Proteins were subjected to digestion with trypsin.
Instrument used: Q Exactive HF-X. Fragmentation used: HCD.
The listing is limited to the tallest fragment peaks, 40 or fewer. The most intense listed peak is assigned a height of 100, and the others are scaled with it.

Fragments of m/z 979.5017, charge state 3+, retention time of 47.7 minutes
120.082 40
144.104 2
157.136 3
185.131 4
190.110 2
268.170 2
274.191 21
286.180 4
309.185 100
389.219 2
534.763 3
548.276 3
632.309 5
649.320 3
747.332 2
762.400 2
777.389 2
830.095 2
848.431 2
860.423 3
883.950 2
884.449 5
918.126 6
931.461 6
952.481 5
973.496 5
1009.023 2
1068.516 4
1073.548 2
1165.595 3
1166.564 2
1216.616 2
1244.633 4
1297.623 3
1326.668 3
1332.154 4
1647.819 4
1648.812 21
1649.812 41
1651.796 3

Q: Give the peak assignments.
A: 274.191 = y_2+ +VR, 389.219 = y_3+ +D, 632.309 = y_5+ +QD, 747.332 = y_6+ +D, 860.423 = y_7+ +I, 931.461 = y_8+ +A, 1068.516 = y_9+ +H, 534.763 = y_9++, 1297.623 = y_12+ +GTA, 649.320 = y_12++, 762.400 = y_14++ +LI, 848.431 = y_16++ +GD, 883.950 = y_17++ +A, 952.481 = y_18++ +H, 1009.023 = y_19++ +L, 1165.595 = y_22++ +GQQ, 1244.633 = y_24++ +GT, 884.449 = y_25+++ +Y, 918.126 = y_26+++ +T, 185.131 = b_2+ +LA, 286.180 = b_3+ +T, 1332.154 = b_26++, 268.170 = b_3-H2O+, 157.136 = a_2+, 973.496 = precursor-H2O+++

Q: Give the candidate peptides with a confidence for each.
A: LATYGTGQQLHAGDLIGTAHAIDQDDVR (very high, 99%)